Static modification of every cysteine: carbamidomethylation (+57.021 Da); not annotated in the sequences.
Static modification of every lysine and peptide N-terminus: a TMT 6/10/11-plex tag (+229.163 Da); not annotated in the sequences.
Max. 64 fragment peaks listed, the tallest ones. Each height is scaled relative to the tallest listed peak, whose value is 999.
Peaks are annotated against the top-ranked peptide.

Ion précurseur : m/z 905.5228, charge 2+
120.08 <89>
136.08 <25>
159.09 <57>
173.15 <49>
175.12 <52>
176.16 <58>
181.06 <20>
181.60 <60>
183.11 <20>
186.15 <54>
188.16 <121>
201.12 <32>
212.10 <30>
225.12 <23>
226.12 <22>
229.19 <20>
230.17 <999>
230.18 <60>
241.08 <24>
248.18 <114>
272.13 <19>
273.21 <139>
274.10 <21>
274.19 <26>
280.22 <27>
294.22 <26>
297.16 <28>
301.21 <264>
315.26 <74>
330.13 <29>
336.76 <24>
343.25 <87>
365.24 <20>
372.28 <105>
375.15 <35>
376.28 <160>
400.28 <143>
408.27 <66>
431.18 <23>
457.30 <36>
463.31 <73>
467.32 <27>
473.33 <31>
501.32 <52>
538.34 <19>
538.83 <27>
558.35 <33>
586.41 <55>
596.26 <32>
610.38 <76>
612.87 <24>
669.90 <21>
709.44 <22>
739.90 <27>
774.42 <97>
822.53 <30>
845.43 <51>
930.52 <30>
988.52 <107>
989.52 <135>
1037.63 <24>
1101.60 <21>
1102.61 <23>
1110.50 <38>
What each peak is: 376.28: y1; 463.31: y2; 610.38: y3; 709.44: y4; 822.53: y5; 301.21: b1; 400.28: b2; 501.32: b3; 558.35: b4; 774.42: b6; 988.52: b8; 1101.60: b9; 273.21: a1; 372.28: a2; 473.33: a3; 274.10: internal-GTD; 330.13: internal-DVD; 375.15: internal-TGTD; 431.18: internal-TDVD; 120.08: immonium F; 230.17: intact tag; 1102.61: b9+i
Peptide matches: {"AVTGTDVDIVFSK": 0.99}
Modifications: only the fixed ones; Chemical formula: C76[13C]8H138N16[15N]2O25; Calculated monoisotopic mass: 1809.0290 Da; Precursor error: +1.2 ppm; Matched intensity: 59%; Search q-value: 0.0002; From protein: Tubulin polymerization-promoting protein family member 3 (Tppp3, Q5PPN5); Organism: Rattus norvegicus; Precursor neutral mass: 1809.031 Da

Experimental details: The sample comes from Rattus norvegicus. Sample details: material: whole brain. enzyme=trypsin. Note that the data were acquired on Orbitrap Fusion with HCD fragmentation.